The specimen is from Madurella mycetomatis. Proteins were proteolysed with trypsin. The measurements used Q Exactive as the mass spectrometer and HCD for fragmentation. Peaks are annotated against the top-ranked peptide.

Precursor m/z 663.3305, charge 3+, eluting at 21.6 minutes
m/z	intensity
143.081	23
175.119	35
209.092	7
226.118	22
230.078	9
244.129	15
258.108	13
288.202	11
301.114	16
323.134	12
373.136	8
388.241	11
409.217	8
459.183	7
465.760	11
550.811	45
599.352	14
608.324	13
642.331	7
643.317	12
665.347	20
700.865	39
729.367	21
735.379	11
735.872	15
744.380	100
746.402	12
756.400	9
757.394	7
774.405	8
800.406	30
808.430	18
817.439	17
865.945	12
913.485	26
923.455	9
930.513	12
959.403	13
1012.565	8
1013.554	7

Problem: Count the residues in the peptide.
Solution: 20 amino acid residues.

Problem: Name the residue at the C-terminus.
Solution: Arginine, R.

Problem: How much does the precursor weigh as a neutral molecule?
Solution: That works out to 1986.970 Da: (m/z − 1.00728) × 3.

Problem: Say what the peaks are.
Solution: 175.12 [y1 +R] | 388.24 [y3 +GR] | 409.22 [y8^2+] | 930.51 [y9 +L] | 465.76 [y9^2+] | 550.81 [y11^2+ +AV] | 608.32 [y12^2+ +D] | 665.35 [y13^2+ +N] | 700.87 [y14^2+ +A] | 744.38 [y15^2+ +S] | 808.43 [y16^2+ +K] | 865.95 [y17^2+ +D] | 923.46 [y18^2+ +D] | 143.08 [b2 +AA] | 258.11 [b3 +D] | 373.14 [b4 +D] | 959.40 [b10] | 642.33 [y6-NH3] | 729.37 [y7-NH3] | 800.41 [y8-NH3] | 913.49 [y9-NH3] | 735.38 [y15-H2O^2+] | 735.87 [y15-NH3^2+] | 230.08 [int. ND] | 244.13 [int. DK] | 301.11 [int. AND]

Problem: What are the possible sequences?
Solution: AADDKSANDAVLASAAEGRR
Conf.: high, 99%

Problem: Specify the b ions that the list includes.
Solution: b2, b3, b4 and b10.

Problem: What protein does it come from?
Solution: Single-stranded TG1-3 DNA-binding protein (MMYC01_200135, A0A150ASG8), residues 32 to 51.